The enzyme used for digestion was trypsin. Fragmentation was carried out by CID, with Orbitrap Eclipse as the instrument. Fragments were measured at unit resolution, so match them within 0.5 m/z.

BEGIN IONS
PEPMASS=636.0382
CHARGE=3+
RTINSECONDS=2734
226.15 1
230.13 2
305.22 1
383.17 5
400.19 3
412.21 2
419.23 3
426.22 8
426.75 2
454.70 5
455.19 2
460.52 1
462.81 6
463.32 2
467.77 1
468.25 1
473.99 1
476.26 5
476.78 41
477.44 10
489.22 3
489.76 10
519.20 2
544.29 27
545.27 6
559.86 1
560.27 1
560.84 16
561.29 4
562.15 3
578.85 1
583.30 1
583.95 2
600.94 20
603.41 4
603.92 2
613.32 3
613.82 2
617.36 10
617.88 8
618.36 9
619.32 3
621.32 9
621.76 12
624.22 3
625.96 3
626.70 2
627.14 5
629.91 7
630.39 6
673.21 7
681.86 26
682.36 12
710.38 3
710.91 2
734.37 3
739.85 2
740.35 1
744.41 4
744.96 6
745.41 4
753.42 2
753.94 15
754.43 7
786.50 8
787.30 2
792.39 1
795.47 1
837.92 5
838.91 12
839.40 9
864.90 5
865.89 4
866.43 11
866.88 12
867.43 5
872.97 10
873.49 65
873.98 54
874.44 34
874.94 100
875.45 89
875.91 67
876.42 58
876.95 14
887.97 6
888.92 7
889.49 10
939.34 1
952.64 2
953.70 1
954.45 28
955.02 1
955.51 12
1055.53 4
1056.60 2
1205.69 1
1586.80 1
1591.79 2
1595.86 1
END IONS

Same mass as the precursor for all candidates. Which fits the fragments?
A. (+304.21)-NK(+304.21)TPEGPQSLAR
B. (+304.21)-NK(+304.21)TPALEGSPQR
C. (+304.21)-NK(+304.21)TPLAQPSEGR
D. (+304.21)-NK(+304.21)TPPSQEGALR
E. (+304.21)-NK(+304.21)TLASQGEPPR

B. Matched fragment ions of the b and y series: 10 for A, 18 for B, 14 for C, 13 for D and 9 for E.

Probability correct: 0.99
Peak assignments:
383.17	y3-NH3
400.19	y3
419.23	b1
476.78	b3^2
544.29	y5
545.27	y5+i
560.84	b5^2
617.36	b6^2
681.86	b7^2
710.38	b8^2
744.41	y11^2
753.94	b9^2
786.50	y7
787.30	y7+i
839.40	y8-H2O
866.88	b11^2
954.45	y9
1055.53	y10
1056.60	y10+i